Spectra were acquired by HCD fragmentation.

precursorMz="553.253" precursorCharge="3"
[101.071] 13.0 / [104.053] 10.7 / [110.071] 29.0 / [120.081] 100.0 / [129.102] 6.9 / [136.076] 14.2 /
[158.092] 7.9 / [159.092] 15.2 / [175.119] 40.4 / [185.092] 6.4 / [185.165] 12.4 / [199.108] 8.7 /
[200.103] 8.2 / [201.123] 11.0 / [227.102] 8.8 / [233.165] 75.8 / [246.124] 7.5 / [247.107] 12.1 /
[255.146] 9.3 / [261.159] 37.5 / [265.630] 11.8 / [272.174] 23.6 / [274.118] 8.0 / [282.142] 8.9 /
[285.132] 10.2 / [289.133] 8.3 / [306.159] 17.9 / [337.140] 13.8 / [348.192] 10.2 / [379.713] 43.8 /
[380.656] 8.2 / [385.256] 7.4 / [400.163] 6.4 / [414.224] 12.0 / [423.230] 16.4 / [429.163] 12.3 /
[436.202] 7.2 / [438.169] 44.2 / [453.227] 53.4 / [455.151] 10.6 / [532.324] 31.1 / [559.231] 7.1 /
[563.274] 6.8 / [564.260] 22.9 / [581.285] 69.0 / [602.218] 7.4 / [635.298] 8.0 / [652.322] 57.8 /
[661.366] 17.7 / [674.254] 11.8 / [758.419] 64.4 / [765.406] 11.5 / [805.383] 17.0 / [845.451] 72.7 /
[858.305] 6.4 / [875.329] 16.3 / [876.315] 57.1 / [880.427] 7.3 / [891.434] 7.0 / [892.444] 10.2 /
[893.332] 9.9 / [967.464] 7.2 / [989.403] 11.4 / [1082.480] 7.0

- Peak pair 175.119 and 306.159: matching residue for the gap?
  gap=131.040; residue=methionine (M); residue mass=131.040

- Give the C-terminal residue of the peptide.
  R, arginine.

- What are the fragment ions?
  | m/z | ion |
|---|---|
| 175.12 | y1 |
| 306.16 | y2 |
| 453.23 | y3 |
| 581.29 | y4 |
| 652.32 | y5 |
| 765.41 | y6 |
| 880.43 | y7 |
| 967.46 | y8 |
| 893.33 | b7 |
| 158.09 | y1-NH3 |
| 289.13 | y2-NH3 |
| 436.20 | y3-NH3 |
| 563.27 | y4-H2O |
| 564.26 | y4-NH3 |
| 635.30 | y5-NH3 |
| 274.12 | b2-H2O |
| 559.23 | b4-NH3 |
| 674.25 | b5-NH3 |
| 337.14 | b5-H2O^2+ |
| 380.66 | b6-H2O^2+ |
| 875.33 | b7-H2O |
| 876.32 | b7-NH3 |
| 438.17 | b7-H2O^2+ |
| 989.40 | b8-NH3 |
| 101.07 | a1 |
| 200.10 | int(AQ) |
| 285.13 | int(FH) |
| 400.16 | int(FHD) |
| 455.15 | int(HDSD) |
| 104.05 | immonium M |
| 110.07 | immonium H |
| 120.08 | immonium F |
| 136.08 | immonium Y |

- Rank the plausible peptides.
  QYFHDSDLAQFMR - 99%

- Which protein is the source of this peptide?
  Tripeptidyl-peptidase 1 (TPP1, O14773), residues 233 to 245.

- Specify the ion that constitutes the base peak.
  The ion immonium F gives the peak at m/z 120.081; it corresponds to the immonium ion of phenylalanine.